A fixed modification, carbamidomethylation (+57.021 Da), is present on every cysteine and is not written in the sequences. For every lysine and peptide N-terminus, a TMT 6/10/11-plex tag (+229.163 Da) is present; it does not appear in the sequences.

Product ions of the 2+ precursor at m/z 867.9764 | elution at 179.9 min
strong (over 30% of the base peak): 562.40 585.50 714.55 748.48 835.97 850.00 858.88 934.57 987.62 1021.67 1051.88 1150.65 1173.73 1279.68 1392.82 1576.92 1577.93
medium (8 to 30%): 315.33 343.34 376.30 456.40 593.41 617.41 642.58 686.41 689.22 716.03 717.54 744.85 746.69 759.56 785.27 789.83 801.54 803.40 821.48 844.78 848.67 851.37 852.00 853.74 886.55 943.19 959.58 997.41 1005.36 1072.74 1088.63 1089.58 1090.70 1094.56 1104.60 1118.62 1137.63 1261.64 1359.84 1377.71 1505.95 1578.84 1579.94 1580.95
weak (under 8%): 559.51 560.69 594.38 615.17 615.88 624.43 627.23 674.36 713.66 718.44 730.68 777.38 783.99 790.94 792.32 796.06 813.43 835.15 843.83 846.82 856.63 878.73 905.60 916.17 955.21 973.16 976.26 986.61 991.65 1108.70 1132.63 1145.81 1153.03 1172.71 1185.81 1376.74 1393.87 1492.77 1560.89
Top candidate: ILEQ[Deamidated]SGEWWK
Conf.: 99%
Precursor mass error: -0.7 ppm
Matched intensity: 44%
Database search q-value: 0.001
Source protein: Tyrosine-protein kinase Lck (LCK, P06239)
Residues: 90-99
Taxon: Homo sapiens
Neutral mass: 1733.938 Da
What each peak is: {"315.33": "a1", "343.34": "b1", "376.30": "y1", "456.40": "b2", "562.40": "y2", "585.50": "b3", "686.41": "a4", "714.55": "b4", "748.48": "y3", "801.54": "b5", "858.88": "prec-H2O²⁺", "934.57": "y5", "959.58": "a7", "987.62": "b7", "1021.67": "y6", "1132.63": "y7-H2O", "1150.65": "y7", "1173.73": "b8", "1279.68": "y8", "1359.84": "b9", "1392.82": "y9", "1393.87": "y9 isotope"}

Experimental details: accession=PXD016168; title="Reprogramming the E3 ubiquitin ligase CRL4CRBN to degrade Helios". Derived from Homo sapiens. Sample details: run type: fraction series; strain: Jurkat; material: cells; health: T-cell acute lymphoblastic leukemia cell line; time: 4 hours; tmt channels: vehicle (DMSO) x3, ALV1 1 µM, ALV2 1 µM; fraction: 19. The protease here was trypsin. MS/MS on Orbitrap Fusion Lumos, fragmentation by CID. Low-resolution MS/MS; allow 0.5 m/z on fragment masses.